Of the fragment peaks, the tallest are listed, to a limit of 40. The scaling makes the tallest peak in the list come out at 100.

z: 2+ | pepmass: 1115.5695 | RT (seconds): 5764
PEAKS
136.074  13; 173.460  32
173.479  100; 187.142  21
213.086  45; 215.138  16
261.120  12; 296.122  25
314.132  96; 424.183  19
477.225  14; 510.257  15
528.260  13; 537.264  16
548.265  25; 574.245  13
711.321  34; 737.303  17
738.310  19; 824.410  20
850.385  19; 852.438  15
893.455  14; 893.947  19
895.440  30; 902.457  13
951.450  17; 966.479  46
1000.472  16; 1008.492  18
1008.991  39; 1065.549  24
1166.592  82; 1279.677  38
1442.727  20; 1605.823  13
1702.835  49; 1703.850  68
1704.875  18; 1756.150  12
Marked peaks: 314.132 = int(TPD), 1166.592 = y12, 1703.850 = y16 M+1, 1702.835 = y16, 966.479 = y10, 213.086 = int(PD), 1008.991 = y19++ M+1, 1279.677 = y13, 711.321 = y7, 895.440 = y9, 548.265 = y6, 296.122 = int(TPD-H2O), 1065.549 = y11, 187.142 = a2, 824.410 = y8, 1442.727 = y14, 424.183 = int(PYY), 893.947 = y17-NH3++, 1008.492 = y19++, 951.450 = b8, 737.303 = int(PDTPYY), 215.138 = b2, 537.264 = int(PYYI), 510.257 = b5-H2O, 477.225 = y5, 893.455 = y17-H2O++, 528.260 = b5, 136.074 = immonium Y, 574.245 = int(PDTPY), 1605.823 = y15, 902.457 = y17++, 261.120 = int(PY)
Candidate: LTPDTPYYITVAALYASGDAK [very strong, 99%]
Mods: none
Chemical formula: C103H156N22O33
Mass error: +1.8 ppm
Explained intensity: 80%
Stretches of unproven order: L1-T2, P3-D4, S17-K21

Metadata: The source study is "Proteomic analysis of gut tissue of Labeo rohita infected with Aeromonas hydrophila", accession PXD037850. Sampled organism(s): Labeo rohita. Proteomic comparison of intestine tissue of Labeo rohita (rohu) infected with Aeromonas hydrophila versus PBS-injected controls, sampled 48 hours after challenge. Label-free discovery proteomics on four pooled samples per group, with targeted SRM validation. Experimental condition: material: intestine tissue; treatment: vehicle (PBS injection); time: 48 hours post infection. The digest was prepared with trypsin. Fragment spectra were generated by HCD and measured on Orbitrap Fusion.